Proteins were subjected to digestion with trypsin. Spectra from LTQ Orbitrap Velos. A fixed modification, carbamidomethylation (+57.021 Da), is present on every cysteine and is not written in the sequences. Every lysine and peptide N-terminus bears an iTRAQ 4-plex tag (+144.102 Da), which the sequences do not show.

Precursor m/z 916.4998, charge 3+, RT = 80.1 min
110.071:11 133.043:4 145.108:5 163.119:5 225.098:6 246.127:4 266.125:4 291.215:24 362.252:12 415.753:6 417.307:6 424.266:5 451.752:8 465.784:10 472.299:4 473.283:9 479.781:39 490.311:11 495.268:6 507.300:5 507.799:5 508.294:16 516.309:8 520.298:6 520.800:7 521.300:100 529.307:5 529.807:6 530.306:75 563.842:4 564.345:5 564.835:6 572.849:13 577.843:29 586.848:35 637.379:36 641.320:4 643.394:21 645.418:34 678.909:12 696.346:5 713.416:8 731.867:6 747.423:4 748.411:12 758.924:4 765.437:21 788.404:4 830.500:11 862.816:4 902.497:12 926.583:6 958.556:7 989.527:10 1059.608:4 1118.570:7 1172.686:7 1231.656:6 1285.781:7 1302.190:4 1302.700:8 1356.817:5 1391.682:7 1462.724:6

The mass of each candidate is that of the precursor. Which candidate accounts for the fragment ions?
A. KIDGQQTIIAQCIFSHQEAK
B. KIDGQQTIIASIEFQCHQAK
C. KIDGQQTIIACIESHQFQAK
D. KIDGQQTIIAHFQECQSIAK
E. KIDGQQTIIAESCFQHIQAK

C

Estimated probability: 0.99
Fragment matches: {"291.215": "y1", "362.252": "y2", "490.311": "y3", "637.379": "y4", "765.437": "y5", "902.497": "y6", "451.752": "y6^2+", "989.527": "y7", "495.268": "y7^2+", "1118.570": "y8", "1231.656": "y9", "1391.682": "y10", "696.346": "y10^2+", "1462.724": "y11", "731.867": "y11^2+", "788.404": "y12^2+", "417.307": "b1", "645.418": "b3", "830.500": "b5", "415.753": "b5^2+", "958.556": "b6", "479.781": "b6^2+", "1059.608": "b7", "530.306": "b7^2+", "1172.686": "b8", "586.848": "b8^2+", "1285.781": "b9", "643.394": "b9^2+", "1356.817": "b10", "678.909": "b10^2+", "758.924": "b11^2+", "472.299": "y3-18", "473.283": "y3-17", "748.411": "y5-17", "521.300": "b7-18^2+", "577.843": "b8-18^2+", "225.098": "internal SH", "266.125": "internal HQ", "110.071": "H immonium", "133.043": "C(cam) immonium", "145.108": "whole tag"}